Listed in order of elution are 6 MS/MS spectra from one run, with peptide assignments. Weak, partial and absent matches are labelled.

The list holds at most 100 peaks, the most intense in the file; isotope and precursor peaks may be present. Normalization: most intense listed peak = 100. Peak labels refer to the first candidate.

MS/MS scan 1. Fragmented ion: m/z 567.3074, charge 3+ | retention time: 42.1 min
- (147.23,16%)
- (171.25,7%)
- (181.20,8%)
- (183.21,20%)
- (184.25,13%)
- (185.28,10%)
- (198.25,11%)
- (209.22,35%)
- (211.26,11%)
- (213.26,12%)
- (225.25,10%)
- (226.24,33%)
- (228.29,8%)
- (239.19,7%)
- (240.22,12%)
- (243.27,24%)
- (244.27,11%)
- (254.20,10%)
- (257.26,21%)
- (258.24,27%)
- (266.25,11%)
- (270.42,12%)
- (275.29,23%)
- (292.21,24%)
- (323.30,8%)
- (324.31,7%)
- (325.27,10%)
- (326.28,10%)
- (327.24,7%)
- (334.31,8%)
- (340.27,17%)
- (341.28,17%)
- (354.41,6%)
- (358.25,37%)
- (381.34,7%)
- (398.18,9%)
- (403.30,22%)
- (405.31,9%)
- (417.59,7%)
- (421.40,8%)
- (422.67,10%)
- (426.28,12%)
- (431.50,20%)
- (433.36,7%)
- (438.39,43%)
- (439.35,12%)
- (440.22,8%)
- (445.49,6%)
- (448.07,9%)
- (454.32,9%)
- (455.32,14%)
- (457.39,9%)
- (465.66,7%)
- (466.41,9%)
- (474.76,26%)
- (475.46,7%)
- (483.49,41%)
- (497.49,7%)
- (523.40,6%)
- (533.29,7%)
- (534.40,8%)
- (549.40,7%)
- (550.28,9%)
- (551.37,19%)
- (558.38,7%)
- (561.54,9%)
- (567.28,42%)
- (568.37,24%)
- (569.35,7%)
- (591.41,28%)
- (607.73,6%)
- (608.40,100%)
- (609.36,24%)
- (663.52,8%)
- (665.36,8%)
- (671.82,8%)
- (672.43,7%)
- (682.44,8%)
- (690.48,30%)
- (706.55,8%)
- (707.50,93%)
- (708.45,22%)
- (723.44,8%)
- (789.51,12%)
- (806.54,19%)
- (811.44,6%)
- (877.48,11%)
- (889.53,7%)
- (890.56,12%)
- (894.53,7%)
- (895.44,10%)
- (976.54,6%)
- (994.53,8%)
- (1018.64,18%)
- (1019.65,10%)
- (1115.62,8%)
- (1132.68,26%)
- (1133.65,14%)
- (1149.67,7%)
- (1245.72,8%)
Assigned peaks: 147.23 y1, 275.29 y2, 438.39 y3, 551.37 y4, 608.40 y5, 707.50 y6, 354.41 y6++, 806.54 y7, 889.53 y8, 445.49 y8++, 1018.64 y9, 1132.68 y10, 1245.72 y11, 243.27 b2, 358.25 b3, 455.32 b4, 228.29 b4++, 682.44 b6, 811.44 b7, 894.53 b8, 448.07 b8++, 497.49 b9++, 1149.67 b11, 257.26 y2-H2O, 258.24 y2-NH3, 533.29 y4-H2O, 534.40 y4-NH3, 591.41 y5-NH3, 690.48 y6-NH3, 789.51 y7-NH3, 1115.62 y10-NH3, 225.25 b2-H2O, 226.24 b2-NH3, 340.27 b3-H2O, 665.36 b6-NH3, 976.54 b9-NH3, 561.54 p-H2O+++, 439.35 y3 isotope, 609.36 y5 isotope, 708.45 y6 isotope, 1019.65 y9 isotope, 1133.65 y10 isotope
Interpretation: NKDPLNET[Dehydrated]VVGLYQK [leaning, 80%] or NKDPLNE[Dehydrated]TVVGLYQK [doubtful, 10%]
Too few site-determining ions to place the modification firmly.

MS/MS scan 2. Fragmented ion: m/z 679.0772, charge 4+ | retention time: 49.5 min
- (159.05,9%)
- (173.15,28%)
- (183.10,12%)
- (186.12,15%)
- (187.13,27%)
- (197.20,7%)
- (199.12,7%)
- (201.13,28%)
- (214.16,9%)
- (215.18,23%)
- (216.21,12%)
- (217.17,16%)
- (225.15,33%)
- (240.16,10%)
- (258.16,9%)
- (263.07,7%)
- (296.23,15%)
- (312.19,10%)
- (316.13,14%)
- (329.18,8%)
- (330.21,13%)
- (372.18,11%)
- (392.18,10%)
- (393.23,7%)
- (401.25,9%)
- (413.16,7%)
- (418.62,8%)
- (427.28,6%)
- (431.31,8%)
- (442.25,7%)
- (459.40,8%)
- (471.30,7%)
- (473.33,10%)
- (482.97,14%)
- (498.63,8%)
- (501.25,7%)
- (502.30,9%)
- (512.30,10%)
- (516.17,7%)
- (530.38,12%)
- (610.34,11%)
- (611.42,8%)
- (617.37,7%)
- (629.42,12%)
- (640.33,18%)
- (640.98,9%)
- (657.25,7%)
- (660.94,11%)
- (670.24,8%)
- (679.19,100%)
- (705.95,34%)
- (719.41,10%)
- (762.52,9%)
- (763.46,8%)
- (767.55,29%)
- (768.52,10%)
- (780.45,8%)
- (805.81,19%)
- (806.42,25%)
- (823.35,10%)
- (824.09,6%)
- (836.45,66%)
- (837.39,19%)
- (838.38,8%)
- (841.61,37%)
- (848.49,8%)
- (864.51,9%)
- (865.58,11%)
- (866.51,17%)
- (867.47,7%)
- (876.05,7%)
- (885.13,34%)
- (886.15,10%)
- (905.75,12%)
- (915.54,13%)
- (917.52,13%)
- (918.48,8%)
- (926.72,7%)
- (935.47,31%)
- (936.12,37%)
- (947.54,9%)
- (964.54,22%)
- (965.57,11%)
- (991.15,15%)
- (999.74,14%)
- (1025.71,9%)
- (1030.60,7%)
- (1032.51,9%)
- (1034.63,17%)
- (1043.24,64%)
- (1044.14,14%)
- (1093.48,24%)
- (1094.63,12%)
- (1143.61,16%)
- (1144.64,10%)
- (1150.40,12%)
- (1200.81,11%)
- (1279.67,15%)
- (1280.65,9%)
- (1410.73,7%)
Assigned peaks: 473.33 y5, 610.34 y6, 836.45 y8, 964.54 y9, 482.97 y9++, 1093.48 y10, 1279.67 y11, 1410.73 y12, 705.95 y12++, 762.52 y13++, 805.81 y14++, 841.61 y15++, 885.13 y16++, 935.47 y17++, 999.74 y18++, 1043.24 y19++, 1150.40 y21++, 1200.81 y22++, 201.13 b2, 530.38 b5, 629.42 b6, 1032.51 b10, 183.10 b2-H2O, 296.23 b3-H2O, 512.30 b5-H2O, 173.15 a2, 159.05 imm W, 837.39 y8 isotope, 965.57 y9 isotope, 1094.63 y10 isotope, 1280.65 y11 isotope
Interpretation: VTLTDVSQTSASLMWEKPEHD[Dehydrated]GGSR [tentative, 60%] or VTLTDVSQTSASLMWEKPEHDGGS[Dehydrated]R [doubtful, 25%]
Too few site-determining ions to place the modification firmly.
Source protein: Titin (TTN, Q8WZ42)

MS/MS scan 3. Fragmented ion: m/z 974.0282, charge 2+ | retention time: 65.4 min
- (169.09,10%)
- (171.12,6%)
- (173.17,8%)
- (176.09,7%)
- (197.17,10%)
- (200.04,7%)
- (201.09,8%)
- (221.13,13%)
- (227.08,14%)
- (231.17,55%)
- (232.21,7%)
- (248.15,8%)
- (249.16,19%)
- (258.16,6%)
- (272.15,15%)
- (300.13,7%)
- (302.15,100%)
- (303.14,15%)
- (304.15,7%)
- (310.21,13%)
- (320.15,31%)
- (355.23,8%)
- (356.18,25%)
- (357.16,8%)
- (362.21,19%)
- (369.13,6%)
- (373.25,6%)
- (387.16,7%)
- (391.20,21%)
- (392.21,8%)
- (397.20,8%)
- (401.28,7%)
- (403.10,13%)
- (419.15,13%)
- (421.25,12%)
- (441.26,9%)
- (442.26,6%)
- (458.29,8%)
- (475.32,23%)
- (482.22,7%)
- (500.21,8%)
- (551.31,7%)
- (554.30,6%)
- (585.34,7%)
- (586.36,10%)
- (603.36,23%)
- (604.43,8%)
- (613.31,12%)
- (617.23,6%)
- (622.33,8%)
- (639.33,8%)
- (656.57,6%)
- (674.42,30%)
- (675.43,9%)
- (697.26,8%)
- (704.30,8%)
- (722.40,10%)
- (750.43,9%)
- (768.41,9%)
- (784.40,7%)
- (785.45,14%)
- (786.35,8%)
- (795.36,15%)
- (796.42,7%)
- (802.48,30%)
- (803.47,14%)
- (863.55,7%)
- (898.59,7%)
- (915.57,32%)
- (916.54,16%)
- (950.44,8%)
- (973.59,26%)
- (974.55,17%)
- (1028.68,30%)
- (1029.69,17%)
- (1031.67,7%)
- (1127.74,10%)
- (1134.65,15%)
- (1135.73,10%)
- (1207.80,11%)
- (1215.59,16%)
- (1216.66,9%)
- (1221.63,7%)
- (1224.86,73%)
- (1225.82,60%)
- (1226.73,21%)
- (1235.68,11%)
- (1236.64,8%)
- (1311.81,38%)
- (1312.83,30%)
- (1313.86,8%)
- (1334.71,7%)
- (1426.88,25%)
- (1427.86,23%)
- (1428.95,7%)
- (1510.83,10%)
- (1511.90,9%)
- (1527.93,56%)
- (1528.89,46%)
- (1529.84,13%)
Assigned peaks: 248.15 y2, 362.21 y3, 475.32 y4, 603.36 y5, 674.42 y6, 803.47 y7, 916.54 y8, 613.31 y11++, 1312.83 y12, 1528.89 y14, 249.16 b2, 320.15 b3, 419.15 b4, 722.40 b7, 1031.67 b10, 458.29 y4-NH3, 585.34 y5-H2O, 586.36 y5-NH3, 785.45 y7-H2O, 898.59 y8-H2O, 1510.83 y14-H2O, 231.17 b2-H2O, 302.15 b3-H2O, 401.28 b4-H2O, 617.23 b6-H2O, 704.30 b7-H2O, 221.13 a2, 391.20 a4, 604.43 y5 isotope, 675.43 y6 isotope, 1313.86 y12 isotope, 1511.90 y14-H2O isotope, 1529.84 y14 isotope
Interpretation: FTAVTDSPVLLQ[Deamidated]AQLNTK [tentative, 40%] or FTAVTDSPVLLQAQ[Deamidated]LNTK [doubtful, 30%] or FTAVTDSPVLLQAQLNTK picked at isotope +1 [doubtful, 20%]
Source protein: Nebulin (NEB, P20929)

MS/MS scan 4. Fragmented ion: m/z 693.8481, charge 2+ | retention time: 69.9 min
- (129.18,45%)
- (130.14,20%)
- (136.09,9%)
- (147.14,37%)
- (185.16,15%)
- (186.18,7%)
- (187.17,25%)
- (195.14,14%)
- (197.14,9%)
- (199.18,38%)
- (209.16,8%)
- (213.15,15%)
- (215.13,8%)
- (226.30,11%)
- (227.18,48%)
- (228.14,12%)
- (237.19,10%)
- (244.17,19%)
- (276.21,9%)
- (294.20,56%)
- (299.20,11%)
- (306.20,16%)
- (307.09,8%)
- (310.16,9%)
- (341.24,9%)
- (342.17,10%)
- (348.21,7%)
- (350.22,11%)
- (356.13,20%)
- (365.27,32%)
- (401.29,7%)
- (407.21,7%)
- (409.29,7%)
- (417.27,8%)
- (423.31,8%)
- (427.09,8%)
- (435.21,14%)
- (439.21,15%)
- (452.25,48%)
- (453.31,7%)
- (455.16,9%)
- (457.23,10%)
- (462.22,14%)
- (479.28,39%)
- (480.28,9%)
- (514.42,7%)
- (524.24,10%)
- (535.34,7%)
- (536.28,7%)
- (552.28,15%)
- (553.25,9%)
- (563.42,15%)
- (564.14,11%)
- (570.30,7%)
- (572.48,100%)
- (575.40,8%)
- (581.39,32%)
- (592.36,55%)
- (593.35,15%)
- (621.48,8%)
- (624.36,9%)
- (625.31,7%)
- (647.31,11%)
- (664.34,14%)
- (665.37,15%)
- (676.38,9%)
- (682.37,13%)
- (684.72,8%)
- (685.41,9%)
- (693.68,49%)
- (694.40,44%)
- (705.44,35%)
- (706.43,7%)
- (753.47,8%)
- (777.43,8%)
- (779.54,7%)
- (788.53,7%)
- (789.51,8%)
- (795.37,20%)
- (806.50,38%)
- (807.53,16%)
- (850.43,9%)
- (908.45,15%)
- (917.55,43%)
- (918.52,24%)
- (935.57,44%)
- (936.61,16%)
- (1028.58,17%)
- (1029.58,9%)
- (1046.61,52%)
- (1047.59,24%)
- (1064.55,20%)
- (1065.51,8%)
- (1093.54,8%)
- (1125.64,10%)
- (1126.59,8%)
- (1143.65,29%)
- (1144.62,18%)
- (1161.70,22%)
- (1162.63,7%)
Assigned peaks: 147.14 y1, 294.20 y2, 365.27 y3, 479.28 y4, 592.36 y5, 705.44 y6, 806.50 y7, 935.57 y8, 1046.61 y9, 1143.65 y10, 572.48 y10++, 665.37 y12++, 244.17 b3, 341.24 b4, 452.25 b5, 581.39 b6, 682.37 b7, 795.37 b8, 908.45 b9, 1093.54 b11, 276.21 y2-H2O, 348.21 y3-NH3, 462.22 y4-NH3, 788.53 y7-H2O, 789.51 y7-NH3, 1028.58 y9-H2O, 1125.64 y10-H2O, 664.34 b7-H2O, 777.43 b8-H2O, 129.18 b2 or y1-H2O, 453.31 b5 isotope, 480.28 y4 isotope, 593.35 y5 isotope, 706.43 y6 isotope, 807.53 y7 isotope, 936.61 y8 isotope, 1047.59 y9 isotope, 1144.62 y10 isotope
Interpretation: GADPE[Dehydrated]ETILNAFK [leaning, 65%] or GADPEE[Dehydrated]TILNAFK [doubtful, 20%]
Too few site-determining ions to place the modification firmly.
Source protein: Myosin regulatory light chain 2, ventricular/cardiac muscle isoform (MYL2, P10916)

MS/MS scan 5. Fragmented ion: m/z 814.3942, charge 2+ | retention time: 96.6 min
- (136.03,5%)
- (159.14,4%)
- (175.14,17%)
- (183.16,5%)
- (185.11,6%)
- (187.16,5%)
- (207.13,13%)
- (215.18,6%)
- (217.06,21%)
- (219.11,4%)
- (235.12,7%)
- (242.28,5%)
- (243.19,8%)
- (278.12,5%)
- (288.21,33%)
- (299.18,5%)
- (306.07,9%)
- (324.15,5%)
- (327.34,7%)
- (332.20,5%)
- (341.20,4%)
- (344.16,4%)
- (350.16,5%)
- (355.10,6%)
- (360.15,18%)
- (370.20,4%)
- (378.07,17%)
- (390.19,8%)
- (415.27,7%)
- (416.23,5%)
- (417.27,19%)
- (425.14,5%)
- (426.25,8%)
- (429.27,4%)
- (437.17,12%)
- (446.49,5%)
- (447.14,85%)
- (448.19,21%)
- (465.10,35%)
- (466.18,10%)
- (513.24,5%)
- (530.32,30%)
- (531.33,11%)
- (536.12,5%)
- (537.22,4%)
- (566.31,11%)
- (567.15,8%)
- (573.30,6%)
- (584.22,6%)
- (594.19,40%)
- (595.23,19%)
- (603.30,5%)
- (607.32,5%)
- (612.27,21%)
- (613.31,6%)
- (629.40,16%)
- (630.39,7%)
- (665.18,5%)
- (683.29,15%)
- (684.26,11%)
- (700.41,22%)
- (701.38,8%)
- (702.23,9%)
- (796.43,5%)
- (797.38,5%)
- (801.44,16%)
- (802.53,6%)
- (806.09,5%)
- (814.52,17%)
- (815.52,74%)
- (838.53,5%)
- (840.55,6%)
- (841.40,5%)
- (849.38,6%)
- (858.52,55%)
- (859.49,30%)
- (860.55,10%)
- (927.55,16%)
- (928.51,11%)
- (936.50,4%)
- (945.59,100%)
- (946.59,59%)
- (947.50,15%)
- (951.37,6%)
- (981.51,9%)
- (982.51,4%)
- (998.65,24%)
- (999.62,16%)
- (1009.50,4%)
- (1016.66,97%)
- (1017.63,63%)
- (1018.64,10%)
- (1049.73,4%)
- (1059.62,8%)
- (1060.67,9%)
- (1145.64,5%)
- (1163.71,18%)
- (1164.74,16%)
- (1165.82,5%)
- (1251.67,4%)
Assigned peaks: 175.14 y1, 288.21 y2, 417.27 y3, 530.32 y4, 629.40 y5, 700.41 y6, 801.44 y7, 858.52 y8, 945.59 y9, 1016.66 y10, 1163.71 y11, 378.07 b3, 465.10 b4, 612.27 b5, 683.29 b6, 513.24 y4-NH3, 840.55 y8-H2O, 927.55 y9-H2O, 998.65 y10-H2O, 1145.64 y11-H2O, 360.15 b3-H2O, 447.14 b4-H2O, 594.19 b5-H2O, 665.18 b6-H2O, 350.16 a3, 437.17 a4, 584.22 a5, 448.19 b4-H2O isotope, 466.18 b4 isotope, 531.33 y4 isotope, 595.23 b5-H2O isotope, 613.31 b5 isotope, 630.39 y5 isotope, 701.38 y6 isotope, 802.53 y7 isotope, 859.49 y8 isotope, 928.51 y9-H2O isotope, 946.59 y9 isotope, 999.62 y10-H2O isotope, 1017.63 y10 isotope, 1164.74 y11 isotope
Interpretation: C[Pyro-carbamidomethyl]SFSFASGTAVLELR [leaning, 70%]

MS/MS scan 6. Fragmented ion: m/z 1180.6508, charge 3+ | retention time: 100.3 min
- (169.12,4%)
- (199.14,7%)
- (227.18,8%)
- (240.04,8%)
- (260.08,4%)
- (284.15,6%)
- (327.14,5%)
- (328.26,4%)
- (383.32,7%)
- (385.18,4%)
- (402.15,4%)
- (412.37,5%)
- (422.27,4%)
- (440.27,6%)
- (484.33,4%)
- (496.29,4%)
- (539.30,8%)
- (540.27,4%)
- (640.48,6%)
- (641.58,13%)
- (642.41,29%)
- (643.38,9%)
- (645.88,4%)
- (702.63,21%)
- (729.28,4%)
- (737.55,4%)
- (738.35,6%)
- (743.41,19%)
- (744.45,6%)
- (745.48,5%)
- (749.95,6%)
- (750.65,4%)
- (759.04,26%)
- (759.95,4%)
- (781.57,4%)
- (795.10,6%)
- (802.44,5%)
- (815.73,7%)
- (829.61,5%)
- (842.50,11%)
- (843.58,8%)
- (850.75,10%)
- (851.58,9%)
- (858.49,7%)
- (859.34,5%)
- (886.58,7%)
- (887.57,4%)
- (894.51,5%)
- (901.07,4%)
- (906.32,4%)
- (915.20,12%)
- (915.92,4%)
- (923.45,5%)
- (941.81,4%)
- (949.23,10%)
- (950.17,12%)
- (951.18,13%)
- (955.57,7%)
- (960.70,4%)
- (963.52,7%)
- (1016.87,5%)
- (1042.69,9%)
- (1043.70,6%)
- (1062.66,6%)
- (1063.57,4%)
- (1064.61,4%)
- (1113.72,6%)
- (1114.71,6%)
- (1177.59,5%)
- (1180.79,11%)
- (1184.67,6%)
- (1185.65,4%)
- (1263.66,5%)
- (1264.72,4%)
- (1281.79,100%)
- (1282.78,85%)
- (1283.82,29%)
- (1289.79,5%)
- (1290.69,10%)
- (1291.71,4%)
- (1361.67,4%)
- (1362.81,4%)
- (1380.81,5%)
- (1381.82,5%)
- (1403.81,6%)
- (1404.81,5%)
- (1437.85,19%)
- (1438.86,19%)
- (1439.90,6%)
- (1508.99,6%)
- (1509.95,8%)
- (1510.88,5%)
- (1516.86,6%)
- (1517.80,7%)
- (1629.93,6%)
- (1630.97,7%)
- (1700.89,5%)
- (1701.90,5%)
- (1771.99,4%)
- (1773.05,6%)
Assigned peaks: 642.41 y6, 743.41 y7, 842.50 y8, 1042.69 y10, 1113.72 y11, 1184.67 y12, 1281.79 y13, 641.58 y13++, 1380.81 y14, 1437.85 y15, 1508.99 y16, 227.18 b2, 963.52 b9, 1062.66 b10, 1289.79 b13, 1403.81 b14, 702.63 b14++, 1516.86 b15, 759.04 b15++, 1629.93 b16, 1700.89 b17, 1771.99 b18, 886.58 b18++, 915.20 b19++, 1362.81 y14-H2O, 199.14 a2, 383.32 a4, 643.38 y6 isotope, 744.45 y7 isotope, 1043.70 y10 isotope, 1063.57 b10 isotope, 1185.65 y12 isotope, 1282.78 y13 isotope, 1404.81 b14 isotope, 1438.86 y15 isotope, 1517.80 b15 isotope, 1630.97 b16 isotope, 1701.90 b17 isotope
Interpretation: LLLADENGHVGGLNLLAAGAMAGVPAASLVTPADVIK picked at isotope +1 [leaning, 65%] or LLLADEN[Deamidated]GHVGGLNLLAAGAMAGVPAASLVTPADVIK [doubtful, 20%]
Source protein: Electrogenic aspartate/glutamate antiporter SLC25A12, mitochondrial (SLC25A12, O75746)

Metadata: Sample origin: Homo sapiens. Proteolysis was carried out with trypsin. Fragment spectra were generated by HCD and measured on Orbitrap Fusion Lumos. MS2 resolution: low (0.5 m/z tolerance).